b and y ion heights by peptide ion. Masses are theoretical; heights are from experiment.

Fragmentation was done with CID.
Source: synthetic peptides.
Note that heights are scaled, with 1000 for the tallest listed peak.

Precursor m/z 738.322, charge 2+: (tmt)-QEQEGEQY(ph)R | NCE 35
1301.525 [1000] (b_8)
1118.415 [150] (y_8)
1058.495 [370] (b_7)
930.437 [800] (b_6)
861.314 [120] (y_6)
801.394 [240] (b_5)
744.373 [300] (b_4)
732.271 [490] (y_5)
675.250 [570] (y_4)
615.330 [600] (b_3)
559.711 [30] (y_8^2)
546.207 [300] (y_3)
495.190 [30] (y_7^2)
487.271 [670] (b_2)
431.161 [60] (y_6^2)
418.149 [120] (y_2)
358.229 [650] (b_1)
338.129 [10] (y_4^2)

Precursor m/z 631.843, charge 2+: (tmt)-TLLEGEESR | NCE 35
1088.567 [260] (b_8)
1001.535 [900] (b_7)
932.468 [420] (y_8)
872.493 [810] (b_6)
819.384 [370] (y_7)
743.450 [200] (b_5)
706.300 [200] (y_6)
686.429 [1000] (b_4)
577.258 [910] (y_5)
557.386 [420] (b_3)
520.236 [30] (y_4)
444.302 [290] (b_2)
391.194 [420] (y_3)
331.218 [240] (b_1)
262.151 [410] (y_2)

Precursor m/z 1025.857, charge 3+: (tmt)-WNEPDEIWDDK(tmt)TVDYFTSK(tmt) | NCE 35
1546.888 [43] (y_9)
1529.675 [192] (b_10)
1414.648 [213] (b_9)
1350.647 [43] (b_18^2)
1330.660 [106] (y_18^2)
1307.131 [43] (b_17^2)
1299.621 [64] (b_8)
1256.607 [128] (b_16^2)
1209.117 [234] (y_16^2)
1189.630 [64] (y_8)
1183.073 [64] (b_15^2)
1160.591 [43] (y_15^2)
1113.541 [43] (b_7)
1103.078 [319] (y_14^2)
1101.541 [596] (b_14^2)
1088.583 [43] (y_7)
1038.556 [21] (y_13^2)
1000.457 [64] (b_6)
994.494 [1000] (b_12^2)
989.514 [298] (y_6)
982.014 [192] (y_12^2)
943.970 [213] (b_11^2)
888.975 [85] (y_11^2)
874.487 [383] (y_5)
871.415 [234] (b_5)
831.461 [383] (y_10^2)
773.948 [638] (y_9^2)
756.388 [64] (b_4)
711.424 [64] (y_4)
659.335 [192] (b_3)
564.355 [64] (y_3)
544.795 [21] (y_7^2)
530.292 [43] (b_2)
463.308 [64] (y_2)
376.276 [85] (y_1)

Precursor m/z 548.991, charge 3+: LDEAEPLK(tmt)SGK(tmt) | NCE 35
768.377 [30] (b_7)
766.440 [30] (y_10^2)
708.927 [90] (y_9^2)
655.293 [10] (b_6)
644.405 [130] (y_8^2)
635.348 [30] (b_10^2)
608.887 [220] (y_7^2)
606.837 [140] (b_9^2)
563.321 [300] (b_8^2)
558.241 [110] (b_5)
544.366 [1000] (y_6^2)
520.329 [280] (y_3)
495.839 [30] (y_5^2)
439.297 [160] (y_4^2)
433.297 [100] (y_2)
429.198 [60] (b_4)
376.276 [40] (y_1)
358.161 [50] (b_3)
229.118 [40] (b_2)

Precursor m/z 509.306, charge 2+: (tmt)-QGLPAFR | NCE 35
843.493 [510] (b_6)
696.424 [790] (b_5)
660.383 [620] (y_6)
625.387 [50] (b_4)
603.361 [60] (y_5)
528.334 [1000] (b_3)
490.277 [380] (y_4)
415.250 [250] (b_2)
393.224 [20] (y_3)
358.229 [370] (b_1)
330.695 [160] (y_6^2)
322.187 [40] (y_2)
175.119 [320] (y_1)

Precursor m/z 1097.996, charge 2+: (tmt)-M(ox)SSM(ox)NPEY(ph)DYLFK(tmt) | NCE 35
1819.716 [190] (b_12)
1818.786 [100] (y_12)
1731.754 [40] (y_11)
1672.647 [90] (b_11)
1644.722 [30] (y_10)
1559.563 [110] (b_10)
1497.686 [180] (y_9)
1396.500 [300] (b_9)
1383.644 [630] (y_8)
1286.591 [30] (y_7)
1281.473 [60] (b_8)
1157.548 [180] (y_6)
1038.443 [350] (b_7)
914.518 [190] (y_5)
909.401 [160] (b_6)
866.381 [80] (y_11^2)
822.865 [30] (y_10^2)
812.348 [290] (b_5)
799.492 [1000] (y_4)
749.347 [150] (y_9^2)
698.305 [90] (b_4)
692.325 [50] (y_8^2)
643.799 [80] (y_7^2)
636.428 [190] (y_3)
551.270 [80] (b_3)
523.344 [340] (y_2)
464.238 [70] (b_2)
377.206 [180] (b_1)
376.276 [520] (y_1)

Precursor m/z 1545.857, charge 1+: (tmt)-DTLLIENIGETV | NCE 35
1428.778 [360] (b_11)
1327.731 [630] (b_10)
1198.688 [270] (b_9)
1141.667 [1000] (b_8)
1028.583 [930] (b_7)
914.540 [700] (b_6)
785.497 [580] (b_5)
672.413 [580] (b_4)
559.329 [230] (b_3)
446.245 [50] (b_2)

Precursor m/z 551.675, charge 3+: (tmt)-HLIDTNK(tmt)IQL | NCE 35
945.593 [27] (y_6)
844.545 [13] (y_5)
761.461 [53] (b_9^2)
730.502 [13] (y_4)
708.424 [40] (b_4)
697.432 [1000] (b_8^2)
640.890 [400] (b_7^2)
593.397 [53] (b_3)
530.814 [27] (y_7^2)
480.313 [27] (b_2)
473.300 [27] (y_6^2)
462.261 [27] (b_6^2)
405.240 [40] (b_5^2)
373.245 [53] (y_3)
354.716 [40] (b_4^2)
297.202 [13] (b_3^2)
260.160 [80] (y_2)

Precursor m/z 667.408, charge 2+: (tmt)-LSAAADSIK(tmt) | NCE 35
991.562 [360] (y_8)
958.541 [80] (b_8)
904.530 [130] (y_7)
845.457 [120] (b_7)
833.493 [170] (y_6)
762.456 [170] (y_5)
758.425 [900] (b_6)
691.419 [130] (y_4)
643.398 [130] (b_5)
576.392 [1000] (y_3)
572.361 [210] (b_4)
501.323 [170] (b_3)
489.360 [80] (y_2)
430.286 [150] (b_2)
376.276 [280] (y_1)
343.254 [200] (b_1)

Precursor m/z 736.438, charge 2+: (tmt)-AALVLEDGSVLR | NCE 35
1297.756 [60] (b_11)
1184.672 [30] (b_10)
1171.668 [150] (y_11)
1100.631 [120] (y_10)
1085.604 [50] (b_9)
998.572 [20] (b_8)
987.547 [190] (y_9)
941.551 [720] (b_7)
888.479 [230] (y_8)
826.524 [170] (b_6)
775.394 [90] (y_7)
697.481 [150] (b_5)
646.352 [180] (y_6)
584.397 [300] (b_4)
531.325 [1000] (y_5)
485.328 [240] (b_3)
474.303 [10] (y_4)
372.244 [170] (b_2)
301.207 [110] (b_1)

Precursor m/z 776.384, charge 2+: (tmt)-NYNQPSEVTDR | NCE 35
1377.648 [610] (b_10)
1262.621 [40] (b_9)
1208.554 [210] (y_10)
1161.574 [210] (b_8)
1062.505 [430] (b_7)
1045.491 [320] (y_9)
933.463 [70] (b_6)
931.448 [150] (y_8)
846.431 [30] (b_5)
803.389 [750] (y_7)
749.378 [1000] (b_4)
706.337 [60] (y_6)
621.319 [310] (b_3)
619.305 [30] (y_5)
604.781 [20] (y_10^2)
507.276 [230] (b_2)
490.262 [350] (y_4)
391.194 [50] (y_3)
344.213 [240] (b_1)
290.146 [20] (y_2)

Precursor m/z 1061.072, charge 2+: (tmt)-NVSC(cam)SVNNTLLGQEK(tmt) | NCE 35
1777.932 [80] (y_14)
1745.869 [140] (b_14)
1678.863 [240] (y_13)
1616.826 [100] (b_13)
1591.831 [100] (y_12)
1488.768 [70] (b_12)
1431.800 [610] (y_11)
1344.768 [110] (y_10)
1318.662 [330] (b_10)
1245.700 [450] (y_9)
1205.578 [240] (b_9)
1131.657 [200] (y_8)
1104.531 [230] (b_8)
1017.614 [230] (y_7)
990.488 [270] (b_7)
916.567 [300] (y_6)
876.445 [270] (b_6)
803.482 [510] (y_5)
777.376 [250] (b_5)
690.398 [1000] (y_4)
672.888 [60] (y_10^2)
633.377 [100] (y_3)
530.314 [130] (b_3)
505.318 [190] (y_2)
443.282 [200] (b_2)
376.276 [230] (y_1)
344.213 [170] (b_1)

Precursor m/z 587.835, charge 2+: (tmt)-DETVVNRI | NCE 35
887.467 [286] (b_6)
830.473 [428] (y_7)
773.424 [571] (b_5)
701.430 [428] (y_6)
674.356 [500] (b_4)
575.287 [214] (b_3)
522.288 [1000] (b_7^2)
501.314 [71] (y_4)
474.240 [286] (b_2)
345.197 [286] (b_1)

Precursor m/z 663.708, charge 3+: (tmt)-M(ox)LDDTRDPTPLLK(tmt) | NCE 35
897.597 [162] (y_6)
807.424 [27] (b_12^2)
720.344 [378] (b_4)
699.497 [81] (y_4)
692.904 [81] (y_10^2)
645.813 [54] (b_9^2)
635.390 [1000] (y_9^2)
605.317 [54] (b_3)
546.763 [216] (b_7^2)
489.360 [54] (y_2)
376.276 [54] (y_1)